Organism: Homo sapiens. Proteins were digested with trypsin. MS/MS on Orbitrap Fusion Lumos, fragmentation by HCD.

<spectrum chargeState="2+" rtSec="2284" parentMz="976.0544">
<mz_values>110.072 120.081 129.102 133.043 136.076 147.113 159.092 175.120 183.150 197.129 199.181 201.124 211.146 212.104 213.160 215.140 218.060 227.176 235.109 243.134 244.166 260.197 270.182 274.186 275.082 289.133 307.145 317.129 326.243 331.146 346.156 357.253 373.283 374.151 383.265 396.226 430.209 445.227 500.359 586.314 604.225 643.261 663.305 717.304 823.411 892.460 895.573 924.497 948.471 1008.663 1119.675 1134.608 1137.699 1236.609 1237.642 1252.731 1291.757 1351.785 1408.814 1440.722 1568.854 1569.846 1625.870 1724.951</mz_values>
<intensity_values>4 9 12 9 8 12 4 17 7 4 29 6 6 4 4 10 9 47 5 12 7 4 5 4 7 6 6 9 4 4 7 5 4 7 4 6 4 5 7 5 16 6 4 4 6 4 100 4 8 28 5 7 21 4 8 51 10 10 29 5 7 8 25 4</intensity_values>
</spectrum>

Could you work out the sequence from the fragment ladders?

Precursor at m/z 976.0544 and 2+, hence neutral mass 1950.094 Da.

From the C-terminus, the y series, with water plus one proton (19.018) as its origin:
y1 175.120: +156.102 = R
y2 274.186: +99.066 = V
y4 500.359: +226.173 = maybe L/I + L/I
y? 895.573: +395.214 = unidentified residues
y? 1008.663: +113.090 = L/I
y? 1137.699: +129.036 = E
y? 1252.731: +115.032 = D
y? 1351.785: +99.054 = V
y? 1408.814: +57.029 = G
y? 1568.854: +160.040 = C(+57.02)
y? 1625.870: +57.016 = G
y? 1724.951: +99.081 = V
What is left from the last y ion to MH+: 226.15 = maybe L/I + L/I

Stepping through the b ions from the N-terminus, beginning from a proton (1.007):
b2 227.176: +226.169 = maybe L/I + L/I
b3 326.243: +99.067 = V
b4 383.265: +57.022 = G

Combined: [gap 226.169]VGC(cam)GVDEL[gap 395.214][gap 226.173]VR. These steps give only the mass of each gap. Leu and Ile weigh the same, so both are written L.

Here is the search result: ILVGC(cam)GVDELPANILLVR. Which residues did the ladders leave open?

IL accounts for the 226.169 gap (calc. 226.168).
PANI accounts for the 395.214 gap (calc. 395.217).
LL accounts for the 226.173 gap (calc. 226.168).
Calculated mass 1950.097 Da; observed 1950.094 Da.

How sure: near certain, 99%
Fragment annotation:
y1: 175.120
y2: 274.186
y4: 500.359
y8: 895.573
y9: 1008.663
y10: 1137.699
y11: 1252.731
y12: 1351.785
y13: 1408.814
y14: 1568.854
y15: 1625.870
y16: 1724.951
b2: 227.176
b3: 326.243
b4: 383.265
y10-H2O: 1119.675
a2: 199.181
internal-LP-CO: 183.150
internal-LP: 211.146
internal-LV: 213.160
internal-EL-CO: 215.140
internal-GC(cam): 218.060
internal-EL: 243.134
internal-LVG: 270.182
internal-GC(cam)G: 275.082
internal-VGC(cam): 317.129
internal-VGC(cam)G: 374.151
internal-LPAN: 396.226
Imm-C(cam): 133.043
y14 M+1: 1569.846